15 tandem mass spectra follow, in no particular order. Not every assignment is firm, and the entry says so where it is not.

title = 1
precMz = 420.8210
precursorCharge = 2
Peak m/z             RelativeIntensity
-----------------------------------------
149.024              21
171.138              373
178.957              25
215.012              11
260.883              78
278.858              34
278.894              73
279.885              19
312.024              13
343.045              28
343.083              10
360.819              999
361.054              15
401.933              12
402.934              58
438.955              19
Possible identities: no peptide assigned

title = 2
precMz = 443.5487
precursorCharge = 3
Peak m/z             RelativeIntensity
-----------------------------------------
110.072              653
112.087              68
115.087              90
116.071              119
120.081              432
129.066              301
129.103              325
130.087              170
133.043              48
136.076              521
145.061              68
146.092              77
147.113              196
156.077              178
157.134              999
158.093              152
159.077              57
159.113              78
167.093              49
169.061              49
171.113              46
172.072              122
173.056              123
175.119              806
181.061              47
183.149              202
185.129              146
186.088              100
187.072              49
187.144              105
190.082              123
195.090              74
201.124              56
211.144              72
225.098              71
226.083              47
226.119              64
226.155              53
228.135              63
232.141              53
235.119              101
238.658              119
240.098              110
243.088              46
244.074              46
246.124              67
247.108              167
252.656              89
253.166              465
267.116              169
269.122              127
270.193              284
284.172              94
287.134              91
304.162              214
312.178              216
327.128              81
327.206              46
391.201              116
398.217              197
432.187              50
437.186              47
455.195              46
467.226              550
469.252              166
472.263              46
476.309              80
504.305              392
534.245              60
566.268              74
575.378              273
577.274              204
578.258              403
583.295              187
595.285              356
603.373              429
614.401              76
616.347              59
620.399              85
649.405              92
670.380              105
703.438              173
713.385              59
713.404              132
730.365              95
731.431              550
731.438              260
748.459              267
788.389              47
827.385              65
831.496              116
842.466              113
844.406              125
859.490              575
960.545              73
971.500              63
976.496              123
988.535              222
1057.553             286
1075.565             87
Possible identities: no reliable match

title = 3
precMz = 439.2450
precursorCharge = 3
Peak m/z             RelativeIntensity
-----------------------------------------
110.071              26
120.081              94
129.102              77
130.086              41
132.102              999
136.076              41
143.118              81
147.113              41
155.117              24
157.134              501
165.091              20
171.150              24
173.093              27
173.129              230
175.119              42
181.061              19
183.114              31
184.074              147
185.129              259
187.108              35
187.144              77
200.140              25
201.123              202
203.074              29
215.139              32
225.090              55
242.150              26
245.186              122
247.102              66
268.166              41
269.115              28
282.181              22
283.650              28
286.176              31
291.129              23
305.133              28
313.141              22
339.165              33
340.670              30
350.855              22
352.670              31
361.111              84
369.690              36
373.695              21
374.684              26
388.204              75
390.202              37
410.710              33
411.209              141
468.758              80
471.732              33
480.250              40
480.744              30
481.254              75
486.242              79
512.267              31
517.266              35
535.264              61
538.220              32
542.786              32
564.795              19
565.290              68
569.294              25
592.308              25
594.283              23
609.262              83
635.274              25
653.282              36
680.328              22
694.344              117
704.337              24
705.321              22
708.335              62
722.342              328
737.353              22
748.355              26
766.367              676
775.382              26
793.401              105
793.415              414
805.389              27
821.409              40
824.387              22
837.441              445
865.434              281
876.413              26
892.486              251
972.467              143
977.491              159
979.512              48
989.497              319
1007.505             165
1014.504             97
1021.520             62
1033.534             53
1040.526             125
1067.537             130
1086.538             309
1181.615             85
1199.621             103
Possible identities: no reliable match

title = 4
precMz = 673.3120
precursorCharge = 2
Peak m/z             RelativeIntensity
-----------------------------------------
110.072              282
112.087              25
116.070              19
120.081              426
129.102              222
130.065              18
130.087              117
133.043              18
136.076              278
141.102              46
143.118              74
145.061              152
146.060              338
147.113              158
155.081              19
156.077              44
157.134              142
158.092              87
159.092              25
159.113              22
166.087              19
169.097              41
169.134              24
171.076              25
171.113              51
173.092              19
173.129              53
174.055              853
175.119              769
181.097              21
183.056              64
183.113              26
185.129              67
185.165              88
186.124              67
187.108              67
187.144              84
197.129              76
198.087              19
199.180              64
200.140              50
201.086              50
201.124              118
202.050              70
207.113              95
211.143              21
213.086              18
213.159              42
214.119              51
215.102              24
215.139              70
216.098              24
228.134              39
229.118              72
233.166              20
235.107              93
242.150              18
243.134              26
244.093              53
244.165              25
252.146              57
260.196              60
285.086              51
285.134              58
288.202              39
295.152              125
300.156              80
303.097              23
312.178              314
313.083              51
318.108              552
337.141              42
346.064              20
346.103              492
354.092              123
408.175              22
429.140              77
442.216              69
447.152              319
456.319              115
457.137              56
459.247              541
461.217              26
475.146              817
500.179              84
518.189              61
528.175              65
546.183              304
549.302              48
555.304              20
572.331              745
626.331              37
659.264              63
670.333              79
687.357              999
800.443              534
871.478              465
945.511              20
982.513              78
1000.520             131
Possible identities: not identified

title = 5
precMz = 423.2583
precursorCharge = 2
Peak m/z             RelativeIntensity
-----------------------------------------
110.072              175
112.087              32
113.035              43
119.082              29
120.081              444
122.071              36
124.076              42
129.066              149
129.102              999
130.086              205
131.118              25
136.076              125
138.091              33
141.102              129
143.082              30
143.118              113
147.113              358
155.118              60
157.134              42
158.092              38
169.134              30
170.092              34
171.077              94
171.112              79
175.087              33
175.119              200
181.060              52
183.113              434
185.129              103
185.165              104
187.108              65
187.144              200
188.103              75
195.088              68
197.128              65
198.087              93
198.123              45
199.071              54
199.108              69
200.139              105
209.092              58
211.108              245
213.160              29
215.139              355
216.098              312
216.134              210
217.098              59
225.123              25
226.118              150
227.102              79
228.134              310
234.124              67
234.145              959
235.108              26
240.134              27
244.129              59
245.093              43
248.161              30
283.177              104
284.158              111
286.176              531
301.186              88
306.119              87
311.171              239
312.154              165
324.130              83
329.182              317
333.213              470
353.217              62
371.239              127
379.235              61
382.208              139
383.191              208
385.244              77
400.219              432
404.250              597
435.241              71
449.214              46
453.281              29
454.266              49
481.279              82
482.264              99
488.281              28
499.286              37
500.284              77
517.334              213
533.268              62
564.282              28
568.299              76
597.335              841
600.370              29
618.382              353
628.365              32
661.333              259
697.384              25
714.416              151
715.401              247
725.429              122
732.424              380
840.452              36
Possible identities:
* INTLAVSK	99%
Elemental formula: C37H68N10O12; Monoisotopic mass: 844.5018 Da; Precursor error: +0.3 ppm; Matched intensity: 50%; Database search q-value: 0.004
Fragment assignments:
129.102 → y1-H2O
130.086 → y1-NH3
147.113 → y1
200.139 → a2
211.108 → b2-NH3
216.134 → y2-H2O
228.134 → b2
234.145 → y2
286.176 → int TLA
301.186 → a3
311.171 → b3-H2O
312.154 → b3-NH3
329.182 → b3
333.213 → y3
385.244 → int TLAV
400.219 → int NTLA
404.250 → y4
517.334 → y5
600.370 → y6-H2O
618.382 → y6
714.416 → y7-H2O
715.401 → y7-NH3
732.424 → y7

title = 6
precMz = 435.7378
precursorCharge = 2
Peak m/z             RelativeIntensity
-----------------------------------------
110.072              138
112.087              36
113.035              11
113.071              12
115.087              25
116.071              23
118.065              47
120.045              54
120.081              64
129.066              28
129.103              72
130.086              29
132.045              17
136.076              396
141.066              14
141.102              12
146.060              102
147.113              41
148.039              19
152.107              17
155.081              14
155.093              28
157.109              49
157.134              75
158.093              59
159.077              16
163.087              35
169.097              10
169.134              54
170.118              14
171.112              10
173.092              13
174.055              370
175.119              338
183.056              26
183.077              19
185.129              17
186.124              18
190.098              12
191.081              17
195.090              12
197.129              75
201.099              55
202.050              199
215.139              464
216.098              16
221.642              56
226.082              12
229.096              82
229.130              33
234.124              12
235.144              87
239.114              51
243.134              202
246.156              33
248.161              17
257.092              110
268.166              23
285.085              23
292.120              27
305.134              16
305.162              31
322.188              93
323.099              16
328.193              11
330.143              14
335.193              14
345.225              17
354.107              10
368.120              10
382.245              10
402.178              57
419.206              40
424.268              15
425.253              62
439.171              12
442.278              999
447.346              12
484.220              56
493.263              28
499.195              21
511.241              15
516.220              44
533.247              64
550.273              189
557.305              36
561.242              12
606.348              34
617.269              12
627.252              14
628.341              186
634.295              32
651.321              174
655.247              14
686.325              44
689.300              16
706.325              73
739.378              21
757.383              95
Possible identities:
* LEADPVAR	99%
Elemental formula: C37H63N11O13; Monoisotopic mass: 869.4607 Da; Precursor error: +0.4 ppm; Matched intensity: 42%; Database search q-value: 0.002
Fragment assignments:
112.087 → R-NH3 immonium
157.109 → y1-H2O
158.093 → y1-NH3
175.119 → y1
215.139 → a2
221.642 → y4 2+
229.130 → y2-NH3
243.134 → b2
246.156 → y2
268.166 → int PVA
345.225 → y3
424.268 → y4-H2O
425.253 → y4-NH3
442.278 → y4
557.305 → y5
628.341 → y6
739.378 → y7-H2O
757.383 → y7

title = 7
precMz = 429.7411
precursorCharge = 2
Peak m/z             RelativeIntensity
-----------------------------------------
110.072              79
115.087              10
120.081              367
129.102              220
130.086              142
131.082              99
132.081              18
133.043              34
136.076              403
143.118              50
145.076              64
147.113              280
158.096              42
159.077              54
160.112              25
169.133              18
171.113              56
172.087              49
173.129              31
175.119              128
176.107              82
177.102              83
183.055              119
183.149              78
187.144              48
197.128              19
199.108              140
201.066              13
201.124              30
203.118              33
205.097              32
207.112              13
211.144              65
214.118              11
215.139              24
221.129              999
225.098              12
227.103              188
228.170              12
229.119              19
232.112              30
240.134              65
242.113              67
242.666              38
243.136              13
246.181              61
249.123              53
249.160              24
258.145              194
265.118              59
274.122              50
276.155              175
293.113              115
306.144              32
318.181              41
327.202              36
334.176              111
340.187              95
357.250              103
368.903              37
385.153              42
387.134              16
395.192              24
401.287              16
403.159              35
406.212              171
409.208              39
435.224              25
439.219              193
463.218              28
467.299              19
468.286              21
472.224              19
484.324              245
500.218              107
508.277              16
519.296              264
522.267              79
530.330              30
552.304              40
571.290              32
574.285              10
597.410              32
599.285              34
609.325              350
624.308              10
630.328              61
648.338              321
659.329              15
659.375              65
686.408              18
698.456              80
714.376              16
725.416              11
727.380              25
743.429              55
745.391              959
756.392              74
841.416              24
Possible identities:
* IPEIC[Carbamidomethyl]VK	95%
Elemental formula: C38H67N9O11S; Monoisotopic mass: 857.4681 Da; Precursor error: -0.5 ppm; Matched intensity: 32%; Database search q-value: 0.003
Fragment assignments:
129.102 → y1-H2O
130.086 → y1-NH3
133.043 → C(cam) immonium
147.113 → y1
183.149 → a2
211.144 → b2
228.170 → y2-H2O
246.181 → y2
340.187 → b3
406.212 → y3
500.218 → int PEIC[Carbamidomethyl]
519.296 → y4
599.285 → int PEIC[Carbamidomethyl]V
630.328 → y5-H2O
648.338 → y5
727.380 → y6-H2O
745.391 → y6

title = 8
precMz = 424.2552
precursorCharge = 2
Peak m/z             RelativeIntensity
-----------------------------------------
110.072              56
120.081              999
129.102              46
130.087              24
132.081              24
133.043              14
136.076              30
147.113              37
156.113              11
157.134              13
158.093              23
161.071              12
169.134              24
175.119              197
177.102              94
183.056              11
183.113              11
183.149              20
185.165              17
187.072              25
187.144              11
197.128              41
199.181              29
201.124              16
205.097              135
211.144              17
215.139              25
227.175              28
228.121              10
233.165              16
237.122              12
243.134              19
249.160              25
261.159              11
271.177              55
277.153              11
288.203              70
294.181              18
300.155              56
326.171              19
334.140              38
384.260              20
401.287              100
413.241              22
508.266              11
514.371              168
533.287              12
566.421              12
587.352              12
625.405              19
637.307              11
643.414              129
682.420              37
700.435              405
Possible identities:
* FGELLLR	98%
Elemental formula: C40H66N10O10; Monoisotopic mass: 846.4963 Da; Precursor error: -0.6 ppm; Matched intensity: 81%; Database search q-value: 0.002
Fragment assignments:
120.081 → F immonium
158.093 → y1-NH3
175.119 → y1
177.102 → a2
187.072 → int GE
199.181 → int LL-CO
205.097 → b2
215.139 → int EL-CO
227.175 → int LL
243.134 → int EL
271.177 → y2-NH3
288.203 → y2
300.155 → int GEL
334.140 → b3
384.260 → y3-NH3
401.287 → y3
413.241 → int GELL
514.371 → y4
625.405 → y5-H2O
643.414 → y5
682.420 → y6-H2O
700.435 → y6

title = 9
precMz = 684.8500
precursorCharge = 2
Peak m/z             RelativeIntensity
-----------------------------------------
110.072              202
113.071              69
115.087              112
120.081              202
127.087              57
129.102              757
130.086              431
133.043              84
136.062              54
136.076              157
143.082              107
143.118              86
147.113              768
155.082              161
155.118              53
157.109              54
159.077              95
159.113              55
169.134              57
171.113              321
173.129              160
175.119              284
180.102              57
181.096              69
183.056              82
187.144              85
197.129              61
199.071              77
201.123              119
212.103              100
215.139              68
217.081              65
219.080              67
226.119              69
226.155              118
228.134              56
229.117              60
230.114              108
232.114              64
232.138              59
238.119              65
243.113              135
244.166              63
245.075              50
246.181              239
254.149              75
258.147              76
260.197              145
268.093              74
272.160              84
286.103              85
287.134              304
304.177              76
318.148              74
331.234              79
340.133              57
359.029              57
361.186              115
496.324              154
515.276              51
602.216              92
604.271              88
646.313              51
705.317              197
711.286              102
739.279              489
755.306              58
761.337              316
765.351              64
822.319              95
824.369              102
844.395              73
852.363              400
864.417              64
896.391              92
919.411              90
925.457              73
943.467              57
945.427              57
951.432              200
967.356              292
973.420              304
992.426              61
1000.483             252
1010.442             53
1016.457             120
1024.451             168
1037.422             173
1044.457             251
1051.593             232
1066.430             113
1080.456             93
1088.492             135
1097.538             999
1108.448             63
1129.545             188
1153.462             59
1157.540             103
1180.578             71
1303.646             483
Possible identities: no confident match

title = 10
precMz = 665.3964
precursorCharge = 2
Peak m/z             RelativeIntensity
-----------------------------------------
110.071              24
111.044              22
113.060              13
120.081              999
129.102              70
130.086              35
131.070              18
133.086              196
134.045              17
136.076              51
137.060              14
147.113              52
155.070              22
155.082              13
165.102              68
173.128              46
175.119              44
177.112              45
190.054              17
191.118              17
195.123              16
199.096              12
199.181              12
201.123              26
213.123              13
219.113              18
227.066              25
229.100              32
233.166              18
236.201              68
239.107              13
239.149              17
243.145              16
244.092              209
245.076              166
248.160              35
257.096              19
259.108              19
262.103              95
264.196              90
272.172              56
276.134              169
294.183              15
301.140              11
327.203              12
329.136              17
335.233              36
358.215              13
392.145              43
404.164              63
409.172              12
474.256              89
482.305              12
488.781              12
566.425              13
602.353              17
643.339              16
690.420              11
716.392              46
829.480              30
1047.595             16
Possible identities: no confident match

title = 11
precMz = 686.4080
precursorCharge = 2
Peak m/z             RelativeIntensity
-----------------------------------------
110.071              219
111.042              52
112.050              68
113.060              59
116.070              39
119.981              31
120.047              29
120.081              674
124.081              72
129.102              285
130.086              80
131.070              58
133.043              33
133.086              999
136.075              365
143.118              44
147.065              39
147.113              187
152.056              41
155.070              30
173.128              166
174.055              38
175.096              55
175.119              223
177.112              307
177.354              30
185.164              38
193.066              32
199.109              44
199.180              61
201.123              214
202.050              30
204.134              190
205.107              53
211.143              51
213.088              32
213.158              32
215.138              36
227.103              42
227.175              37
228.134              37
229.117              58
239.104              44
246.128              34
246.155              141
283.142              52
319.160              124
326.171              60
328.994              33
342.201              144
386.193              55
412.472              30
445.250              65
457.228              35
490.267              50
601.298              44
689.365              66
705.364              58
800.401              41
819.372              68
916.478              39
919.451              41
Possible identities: none found

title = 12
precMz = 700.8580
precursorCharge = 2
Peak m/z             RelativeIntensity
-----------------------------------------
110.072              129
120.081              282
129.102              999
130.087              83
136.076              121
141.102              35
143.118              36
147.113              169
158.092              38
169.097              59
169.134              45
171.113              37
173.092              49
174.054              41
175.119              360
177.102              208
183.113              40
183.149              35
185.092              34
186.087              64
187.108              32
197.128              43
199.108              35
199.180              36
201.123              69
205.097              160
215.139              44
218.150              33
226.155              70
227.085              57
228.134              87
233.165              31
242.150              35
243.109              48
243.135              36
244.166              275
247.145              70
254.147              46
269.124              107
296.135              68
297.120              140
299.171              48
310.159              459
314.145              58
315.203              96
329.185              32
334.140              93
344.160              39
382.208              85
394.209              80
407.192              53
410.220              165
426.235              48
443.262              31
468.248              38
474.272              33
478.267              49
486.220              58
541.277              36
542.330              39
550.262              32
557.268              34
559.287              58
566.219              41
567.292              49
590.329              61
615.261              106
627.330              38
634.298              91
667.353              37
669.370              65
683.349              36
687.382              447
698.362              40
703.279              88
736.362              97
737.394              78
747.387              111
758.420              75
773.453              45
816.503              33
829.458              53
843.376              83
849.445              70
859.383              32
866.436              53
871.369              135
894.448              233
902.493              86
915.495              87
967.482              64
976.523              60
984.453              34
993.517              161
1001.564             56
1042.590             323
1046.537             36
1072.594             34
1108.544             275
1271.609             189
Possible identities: unknown

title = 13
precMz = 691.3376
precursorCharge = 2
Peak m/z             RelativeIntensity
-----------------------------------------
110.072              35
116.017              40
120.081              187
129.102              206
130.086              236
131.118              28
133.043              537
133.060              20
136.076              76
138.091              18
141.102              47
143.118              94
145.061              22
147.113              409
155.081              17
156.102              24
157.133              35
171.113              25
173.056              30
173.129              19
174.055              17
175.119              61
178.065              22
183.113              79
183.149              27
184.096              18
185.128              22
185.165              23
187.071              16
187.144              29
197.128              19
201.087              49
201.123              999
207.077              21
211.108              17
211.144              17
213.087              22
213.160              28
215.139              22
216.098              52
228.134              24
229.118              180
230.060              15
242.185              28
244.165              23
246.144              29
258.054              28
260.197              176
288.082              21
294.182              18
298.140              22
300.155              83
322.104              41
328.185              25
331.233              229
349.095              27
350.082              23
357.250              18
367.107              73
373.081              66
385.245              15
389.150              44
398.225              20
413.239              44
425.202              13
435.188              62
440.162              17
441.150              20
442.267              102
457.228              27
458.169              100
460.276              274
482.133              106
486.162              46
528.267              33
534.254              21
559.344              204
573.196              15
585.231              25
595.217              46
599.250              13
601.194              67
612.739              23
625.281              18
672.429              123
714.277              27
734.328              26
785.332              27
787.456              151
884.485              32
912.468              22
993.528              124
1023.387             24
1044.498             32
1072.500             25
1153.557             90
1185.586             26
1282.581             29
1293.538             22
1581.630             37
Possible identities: no reliable match

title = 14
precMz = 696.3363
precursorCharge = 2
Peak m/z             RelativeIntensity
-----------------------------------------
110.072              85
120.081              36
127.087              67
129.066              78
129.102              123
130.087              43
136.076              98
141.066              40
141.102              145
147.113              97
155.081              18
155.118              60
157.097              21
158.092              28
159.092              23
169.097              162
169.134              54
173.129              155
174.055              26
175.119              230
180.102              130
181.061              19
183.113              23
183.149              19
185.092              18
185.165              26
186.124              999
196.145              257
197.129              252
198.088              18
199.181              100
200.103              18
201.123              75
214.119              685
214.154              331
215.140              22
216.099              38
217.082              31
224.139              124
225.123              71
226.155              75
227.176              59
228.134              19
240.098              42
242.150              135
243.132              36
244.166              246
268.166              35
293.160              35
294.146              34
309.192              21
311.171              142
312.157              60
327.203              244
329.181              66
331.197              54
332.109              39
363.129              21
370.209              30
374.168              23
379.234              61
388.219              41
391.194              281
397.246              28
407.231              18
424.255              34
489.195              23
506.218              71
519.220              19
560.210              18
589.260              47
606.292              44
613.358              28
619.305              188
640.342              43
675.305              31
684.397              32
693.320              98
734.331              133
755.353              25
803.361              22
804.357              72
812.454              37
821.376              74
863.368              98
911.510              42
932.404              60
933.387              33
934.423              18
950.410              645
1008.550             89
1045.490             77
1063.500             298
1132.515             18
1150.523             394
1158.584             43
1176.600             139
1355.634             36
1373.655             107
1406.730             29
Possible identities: unassigned

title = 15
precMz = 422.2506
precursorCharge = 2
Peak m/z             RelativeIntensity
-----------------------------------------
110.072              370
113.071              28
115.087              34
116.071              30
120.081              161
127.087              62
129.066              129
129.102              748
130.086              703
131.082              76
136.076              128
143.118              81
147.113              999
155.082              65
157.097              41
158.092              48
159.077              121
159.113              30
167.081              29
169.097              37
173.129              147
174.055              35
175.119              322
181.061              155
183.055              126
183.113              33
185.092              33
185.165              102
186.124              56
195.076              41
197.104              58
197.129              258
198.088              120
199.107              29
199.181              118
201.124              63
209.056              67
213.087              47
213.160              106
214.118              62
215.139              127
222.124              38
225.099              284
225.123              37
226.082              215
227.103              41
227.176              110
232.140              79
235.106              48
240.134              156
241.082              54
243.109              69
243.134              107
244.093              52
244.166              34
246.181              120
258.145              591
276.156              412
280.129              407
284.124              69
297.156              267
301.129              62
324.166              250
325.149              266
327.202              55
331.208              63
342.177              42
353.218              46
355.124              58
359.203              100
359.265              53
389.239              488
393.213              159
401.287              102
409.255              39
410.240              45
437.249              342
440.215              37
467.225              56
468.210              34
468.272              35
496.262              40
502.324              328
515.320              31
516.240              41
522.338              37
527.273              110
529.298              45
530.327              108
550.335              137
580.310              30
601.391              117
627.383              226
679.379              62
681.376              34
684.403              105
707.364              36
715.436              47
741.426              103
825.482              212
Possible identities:
* QNVLLEK	98%
Elemental formula: C37H66N10O12; Monoisotopic mass: 842.4862 Da; Precursor error: +0.6 ppm; Matched intensity: 46%; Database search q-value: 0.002
Fragment assignments:
129.102 → y1-H2O
130.086 → y1-NH3
147.113 → y1
225.099 → b2-H2O
226.082 → b2-NH3
243.109 → b2
258.145 → y2-H2O
276.156 → y2
324.166 → b3-H2O
325.149 → b3-NH3
327.202 → int NVL
342.177 → b3
389.239 → y3
437.249 → b4-H2O
502.324 → y4
550.335 → b5-H2O
601.391 → y5
679.379 → b6-H2O
715.436 → y6

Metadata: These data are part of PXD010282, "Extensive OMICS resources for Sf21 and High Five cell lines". The study covers Spodoptera frugiperda and Trichoplusia ni. Proteins were proteolysed with trypsin. Charge deconvolution was applied to those fragments whose charge was readable.